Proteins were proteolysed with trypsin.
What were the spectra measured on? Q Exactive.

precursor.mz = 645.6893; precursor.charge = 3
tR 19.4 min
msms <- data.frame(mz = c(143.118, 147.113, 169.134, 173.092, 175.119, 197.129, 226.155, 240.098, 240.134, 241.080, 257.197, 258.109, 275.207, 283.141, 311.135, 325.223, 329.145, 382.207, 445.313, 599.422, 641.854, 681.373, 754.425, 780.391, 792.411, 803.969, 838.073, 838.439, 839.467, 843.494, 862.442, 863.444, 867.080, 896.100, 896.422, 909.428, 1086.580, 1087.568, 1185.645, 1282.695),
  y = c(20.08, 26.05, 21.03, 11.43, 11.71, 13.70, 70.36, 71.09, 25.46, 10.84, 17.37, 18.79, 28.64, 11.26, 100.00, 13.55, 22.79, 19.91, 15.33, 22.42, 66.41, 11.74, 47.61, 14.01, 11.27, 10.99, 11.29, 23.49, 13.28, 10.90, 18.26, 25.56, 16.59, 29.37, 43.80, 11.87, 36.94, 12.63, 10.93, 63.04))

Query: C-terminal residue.
Lysine (K)

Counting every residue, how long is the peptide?
18 residues in total.

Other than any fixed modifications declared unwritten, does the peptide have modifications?
No reportable modification.

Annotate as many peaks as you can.
- y1, 147.113
- internal VP-28, 169.134
- internal VP, 197.129
- internal PK, 226.155
- b2-18, 240.098
- b2-17, 241.080
- y2-18, 257.197
- b2, 258.109
- y2, 275.207
- b3-18, 311.135
- internal VPK, 325.223
- b3, 329.145
- y5, 599.422
- y12^2+, 641.854
- y14^2+, 754.425
- y15^2+, 803.969
- y7, 843.494
- y10, 1086.580
- y11, 1185.645
- y12, 1282.695

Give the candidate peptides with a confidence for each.
EQAVPKPVGGEDEPVKKK (prob. 99%)

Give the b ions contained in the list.
b2 and b3.

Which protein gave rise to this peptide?
Large ribosomal subunit protein uL22 (DPMN_110398, A0A9D4KBY9), residues 154 to 171.